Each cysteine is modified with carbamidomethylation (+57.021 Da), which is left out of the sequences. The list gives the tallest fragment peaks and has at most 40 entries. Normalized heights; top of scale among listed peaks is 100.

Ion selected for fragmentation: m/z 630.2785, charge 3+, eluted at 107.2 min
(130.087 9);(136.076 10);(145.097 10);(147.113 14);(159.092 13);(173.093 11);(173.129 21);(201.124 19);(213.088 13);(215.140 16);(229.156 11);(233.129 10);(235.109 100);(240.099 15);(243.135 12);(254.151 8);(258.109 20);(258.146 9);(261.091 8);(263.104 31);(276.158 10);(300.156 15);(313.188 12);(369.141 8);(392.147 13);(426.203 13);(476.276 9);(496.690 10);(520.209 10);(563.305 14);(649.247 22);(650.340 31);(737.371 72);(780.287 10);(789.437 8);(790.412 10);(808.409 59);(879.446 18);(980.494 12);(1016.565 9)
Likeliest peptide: DFEQEMETAASSSSLEK - 0.99
Elemental formula: C77H121N19O34S
Bond coverage: 14 of 16
From protein: Uncharacterized protein (NEMVEDRAFT_v1g242065, A7S0V7)
Residues: 222-238
Taxon: Nematostella vectensis
Observed mass: 1887.814 Da
Termini: one end was not made by the enzyme
Stretches of unproven order: D1-F2, S14-L15
Matched peaks: a(2) 235.109 | y(7) 737.371 | y(8) 808.409 | b(2) 263.104 | y(6) 650.340 | b(5) 649.247 | int. SL-CO 173.129 | int. EQ 258.109 | int. SL 201.124 | y(9) 879.446 | int. LE-CO 215.140 | int. EQ-H2O 240.099 | y(5) 563.305 | y(1) 147.113 | b(3) 392.147 | y(10) 980.494 | int. LE 243.135 | int. TA 173.093 | b(6) 780.287 | int. TA-CO 145.097 | y(2) 276.158 | b(4) 520.209 | y(4) 476.276 | y(2)-H2O 258.146 | y(1)-NH3 130.087 | int. EM 261.091

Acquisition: The sample comes from Nematostella vectensis. The sample: material: whole polyps (3 females pooled); strain: North Carolina population; treatment: control (20 °C, normal conditions). For digestion, trypsin was used. Fragmentation: HCD; instrument: Q Exactive.